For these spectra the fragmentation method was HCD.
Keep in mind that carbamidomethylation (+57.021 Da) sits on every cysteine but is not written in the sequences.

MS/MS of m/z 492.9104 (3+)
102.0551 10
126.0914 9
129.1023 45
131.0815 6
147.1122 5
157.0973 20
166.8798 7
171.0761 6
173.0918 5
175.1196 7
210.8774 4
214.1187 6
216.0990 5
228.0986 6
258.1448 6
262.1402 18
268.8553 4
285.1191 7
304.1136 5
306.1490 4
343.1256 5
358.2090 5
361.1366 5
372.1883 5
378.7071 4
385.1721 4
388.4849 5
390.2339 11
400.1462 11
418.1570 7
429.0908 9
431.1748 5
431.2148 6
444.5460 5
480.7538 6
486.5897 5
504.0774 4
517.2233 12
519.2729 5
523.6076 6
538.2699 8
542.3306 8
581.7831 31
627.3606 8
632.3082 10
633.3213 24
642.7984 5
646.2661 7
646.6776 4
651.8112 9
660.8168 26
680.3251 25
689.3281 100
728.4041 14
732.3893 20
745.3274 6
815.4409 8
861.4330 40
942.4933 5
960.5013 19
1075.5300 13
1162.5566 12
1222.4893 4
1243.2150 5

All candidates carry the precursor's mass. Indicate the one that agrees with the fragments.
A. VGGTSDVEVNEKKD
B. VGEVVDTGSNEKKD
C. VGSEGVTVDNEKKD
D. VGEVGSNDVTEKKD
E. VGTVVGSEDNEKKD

Candidate A. The counts of b and y ions that match are 19 for A, 7 for B, 7 for C, 6 for D and 8 for E.

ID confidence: high, 99%
Fragment matches: 102.0551: Imm-E, 129.1023: a2, 157.0973: b2, 214.1187: b3, 216.0990: GGT internal, 258.1448: EK internal, 262.1402: y2, 304.1136: TSD internal, 361.1366: GTSD internal, 372.1883: NEK internal, 390.2339: y3, 431.1748: SDVE internal, 431.2148: y7^2+, 480.7538: y8^2+, 517.2233: b6, 519.2729: y4, 538.2699: y9^2+, 581.7831: y10^2+, 632.3082: y11^2+, 633.3213: y5, 651.8112: y12-H2O^2+, 660.8168: y12^2+, 680.3251: y13-H2O^2+, 689.3281: y13^2+, 732.3893: y6, 861.4330: y7, 942.4933: y8-H2O, 960.5013: y8, 1075.5300: y9, 1162.5566: y10